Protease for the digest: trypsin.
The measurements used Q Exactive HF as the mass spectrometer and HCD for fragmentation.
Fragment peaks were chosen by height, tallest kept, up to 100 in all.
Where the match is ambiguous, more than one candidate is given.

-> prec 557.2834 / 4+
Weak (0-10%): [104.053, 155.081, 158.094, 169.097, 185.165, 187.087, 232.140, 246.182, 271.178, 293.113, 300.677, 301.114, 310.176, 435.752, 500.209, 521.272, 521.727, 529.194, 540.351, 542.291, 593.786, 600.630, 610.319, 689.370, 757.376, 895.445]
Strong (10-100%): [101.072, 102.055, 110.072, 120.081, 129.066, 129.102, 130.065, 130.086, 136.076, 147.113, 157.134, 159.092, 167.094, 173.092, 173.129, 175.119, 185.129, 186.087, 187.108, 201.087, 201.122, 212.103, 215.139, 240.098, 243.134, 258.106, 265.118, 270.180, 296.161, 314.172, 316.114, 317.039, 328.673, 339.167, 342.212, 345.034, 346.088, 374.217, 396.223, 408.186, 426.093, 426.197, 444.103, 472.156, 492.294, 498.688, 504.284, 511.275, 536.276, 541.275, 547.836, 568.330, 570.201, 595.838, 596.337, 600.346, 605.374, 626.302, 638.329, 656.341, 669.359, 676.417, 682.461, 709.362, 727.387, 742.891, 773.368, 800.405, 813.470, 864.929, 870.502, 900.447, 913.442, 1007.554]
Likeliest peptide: IEALAEDFSDKHH[+57.0215]ALFLGR
Estimated confidence: 75%
Other contenders: IEALAEDFSDKH[+57.0215]HALFLGR (15%)
Same sequence; the site is what is uncertain.
Observed mass: 2225.104 Da
Ion assignments (first sequence):
215.139: a2+
175.119: y1+
102.055: imm E
120.081: imm F
638.329: y16+++
243.134: b2+
110.072: imm H
900.447: y15++
676.417: y6+
800.405: y13++
314.172: b3+
864.929: y14++
504.284: y8++
742.891: y12++
669.359: y11++
568.330: y9++
605.374: y5+
1007.554: y8+
870.502: y7+
492.294: y4+
316.114: internal AED
296.161: b3-H2O+
600.630: y15+++
158.094: y1-NH3+
232.140: y2+
435.752: y7++